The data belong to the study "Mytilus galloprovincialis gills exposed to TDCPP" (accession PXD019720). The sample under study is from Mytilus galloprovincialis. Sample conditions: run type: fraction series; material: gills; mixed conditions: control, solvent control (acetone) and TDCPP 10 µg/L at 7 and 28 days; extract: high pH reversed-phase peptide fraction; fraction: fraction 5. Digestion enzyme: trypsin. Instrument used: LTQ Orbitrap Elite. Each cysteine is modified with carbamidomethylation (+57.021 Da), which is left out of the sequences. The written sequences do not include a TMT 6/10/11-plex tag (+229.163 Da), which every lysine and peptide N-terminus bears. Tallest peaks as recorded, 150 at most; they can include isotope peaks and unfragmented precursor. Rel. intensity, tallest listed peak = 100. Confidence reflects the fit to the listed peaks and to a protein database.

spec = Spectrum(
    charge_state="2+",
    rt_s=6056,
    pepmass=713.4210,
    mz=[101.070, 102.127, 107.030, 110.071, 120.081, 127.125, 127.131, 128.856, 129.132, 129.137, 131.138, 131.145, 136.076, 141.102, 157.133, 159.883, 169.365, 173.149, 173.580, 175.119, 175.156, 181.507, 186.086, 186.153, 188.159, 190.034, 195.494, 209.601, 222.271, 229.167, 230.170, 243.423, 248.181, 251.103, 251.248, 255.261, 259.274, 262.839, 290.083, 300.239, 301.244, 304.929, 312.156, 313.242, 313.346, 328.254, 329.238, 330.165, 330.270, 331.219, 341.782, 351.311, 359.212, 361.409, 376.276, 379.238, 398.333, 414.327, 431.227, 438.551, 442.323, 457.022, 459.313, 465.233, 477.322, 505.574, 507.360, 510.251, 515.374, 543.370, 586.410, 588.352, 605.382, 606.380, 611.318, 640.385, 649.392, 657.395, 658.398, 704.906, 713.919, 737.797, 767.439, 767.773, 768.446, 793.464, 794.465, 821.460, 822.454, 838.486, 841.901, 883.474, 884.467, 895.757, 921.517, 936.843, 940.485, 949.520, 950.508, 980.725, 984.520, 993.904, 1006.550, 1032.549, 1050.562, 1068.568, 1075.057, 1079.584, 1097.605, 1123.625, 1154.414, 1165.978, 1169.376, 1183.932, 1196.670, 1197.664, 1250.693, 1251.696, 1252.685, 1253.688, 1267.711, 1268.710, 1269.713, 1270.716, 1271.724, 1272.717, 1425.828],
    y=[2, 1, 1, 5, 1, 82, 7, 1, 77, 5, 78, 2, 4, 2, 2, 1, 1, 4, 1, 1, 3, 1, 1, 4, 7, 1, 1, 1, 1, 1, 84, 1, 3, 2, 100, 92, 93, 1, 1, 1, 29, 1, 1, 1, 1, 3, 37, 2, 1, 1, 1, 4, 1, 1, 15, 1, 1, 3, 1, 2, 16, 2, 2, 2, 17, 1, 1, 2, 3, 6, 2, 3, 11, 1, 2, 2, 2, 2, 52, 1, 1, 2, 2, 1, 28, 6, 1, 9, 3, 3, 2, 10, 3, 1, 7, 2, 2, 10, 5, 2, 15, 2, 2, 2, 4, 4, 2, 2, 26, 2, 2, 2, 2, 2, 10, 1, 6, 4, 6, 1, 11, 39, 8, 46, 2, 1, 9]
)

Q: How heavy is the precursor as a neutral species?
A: 1424.827 Da, which is the difference m/z − 1.00728 multiplied by 2.

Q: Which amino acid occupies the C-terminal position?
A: Lysine, K.

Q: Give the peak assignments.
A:
mz,ion
376.276,y1
477.322,y2
605.382,y3
768.446,y4
883.474,y5
984.520,y6
1097.605,y7
329.238,b1
442.323,b2
543.370,b3
658.398,b4
821.460,b5
949.520,b6
1050.562,b7
459.313,y2-H2O
588.352,y3-NH3
1079.584,y7-H2O
640.385,b4-H2O
1032.549,b7-H2O
301.244,a1
414.327,a2
515.374,a3
793.464,a5
704.906,prec-NH3^2
1425.828,prec
312.156,internal LTD-H2O
330.165,internal LTD
101.070,immonium Q
136.076,immonium Y
230.170,intact tag
127.125,tag reporter
127.131,tag reporter
129.132,tag reporter
129.137,tag reporter
131.138,tag reporter
131.145,tag reporter
606.380,y3 iso1
794.465,a5 iso1

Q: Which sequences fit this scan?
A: VLTDYQTK - 0.99

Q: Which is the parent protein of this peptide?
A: DUF4476 domain-containing protein (MGAL_10B066560, A0A8B6H7A5), residues 99 to 106.